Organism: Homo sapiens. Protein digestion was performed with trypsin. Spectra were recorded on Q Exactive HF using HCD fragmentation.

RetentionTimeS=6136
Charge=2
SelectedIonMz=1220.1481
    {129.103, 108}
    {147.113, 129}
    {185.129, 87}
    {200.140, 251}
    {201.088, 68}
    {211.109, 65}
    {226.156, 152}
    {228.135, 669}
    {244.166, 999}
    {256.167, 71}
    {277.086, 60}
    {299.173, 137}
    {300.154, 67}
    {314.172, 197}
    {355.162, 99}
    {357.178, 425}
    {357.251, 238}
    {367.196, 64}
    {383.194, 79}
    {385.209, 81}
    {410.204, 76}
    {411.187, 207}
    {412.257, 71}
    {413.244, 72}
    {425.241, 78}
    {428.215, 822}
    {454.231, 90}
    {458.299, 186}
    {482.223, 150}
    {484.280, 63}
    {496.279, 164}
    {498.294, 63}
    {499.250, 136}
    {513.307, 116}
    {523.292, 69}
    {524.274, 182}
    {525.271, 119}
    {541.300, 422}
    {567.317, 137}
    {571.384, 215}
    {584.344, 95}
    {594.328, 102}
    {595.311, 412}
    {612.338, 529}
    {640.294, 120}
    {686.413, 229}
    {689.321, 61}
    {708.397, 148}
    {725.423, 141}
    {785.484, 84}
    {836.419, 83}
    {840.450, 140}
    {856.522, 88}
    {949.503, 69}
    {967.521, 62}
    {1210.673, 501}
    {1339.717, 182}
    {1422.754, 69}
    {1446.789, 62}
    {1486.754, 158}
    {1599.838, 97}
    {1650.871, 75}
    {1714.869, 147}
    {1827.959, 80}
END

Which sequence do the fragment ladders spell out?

For precursor m/z 1220.1481 and charge 2+: neutral mass 2438.282 Da.

y series, read from the C-terminus, beginning at water plus a proton (19.018):
y1 147.113: +128.095 = K
y2 244.166: +97.053 = P
y3 357.251: +113.085 = L/I
y4 458.299: +101.048 = T
y5 571.384: +113.085 = L/I
y6 686.413: +115.029 = D
y7 785.484: +99.071 = V
y8 856.522: +71.038 = A
y? 1210.673: +354.151 = residues not identified by this step
y? 1339.717: +129.044 = E
y? 1486.754: +147.037 = M(+15.99)
y? 1599.838: +113.084 = L/I
y? 1714.869: +115.031 = D
y? 1827.959: +113.090 = L/I
The whole peptide (MH+) lies 611.33 above the last y ion, matching residues not identified by this step

b series from the N-terminal end, starting value H+ (1.007):
b2 228.135: +227.128 = possibly A + R, or L/I + N, or Q + V
b3 357.178: +129.043 = E
b4 428.215: +71.037 = A
b5 541.300: +113.085 = L/I
b6 612.338: +71.038 = A
b7 725.423: +113.085 = L/I
b8 840.450: +115.027 = D

Putting the steps together: (227.128 Da)EALALDLM[+15.9949]E(354.151 Da)AVDLTLPK. This is not a full sequence. L = Leu or Ile.

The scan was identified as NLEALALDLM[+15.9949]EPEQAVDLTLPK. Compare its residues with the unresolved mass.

227.128 Da is NL, whose residues add up to 227.127.
354.151 Da is PEQ, whose residues add up to 354.154.
Peptide mass: 2438.261 Da (calculated).

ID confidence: firm
Fragment assignments: y2 244.166 | b4 428.215 | b2 228.135 | b6 612.338 | y11 1210.673 | b3 357.178 | b5 541.300 | b6-NH3 595.311 | a2 200.140 | y3 357.251 | y6 686.413 | y5 571.384 | b4-NH3 411.187 | internal LEA 314.172 | y4 458.299 | y12 1339.717 | b5-NH3 524.274 | y13 1486.754 | y2-H2O 226.156 | b7-NH3 708.397 | y15 1714.869 | b7 725.423 | b8 840.450 | internal QAV 299.173 | y1 147.113 | internal PEQAVD 640.294 | internal PEQAV 525.271 | a5 513.307 | y1-H2O 129.103 | b6-H2O 594.328 | internal PEQ 355.162 | y14 1599.838 | a6 584.344 | y8 856.522 | internal AL 185.129 | y7 785.484 | internal EALA 385.209 | y16 1827.959 | b4-H2O 410.204 | y15-CH4SO 1650.871 | internal LALD 413.244 | internal ALA 256.167 | b5-H2O 523.292 | y13-CH4SO 1422.754 | internal EA 201.088 | internal ALD 300.154 | b2-NH3 211.109 | internal M[+15.9949]E 277.086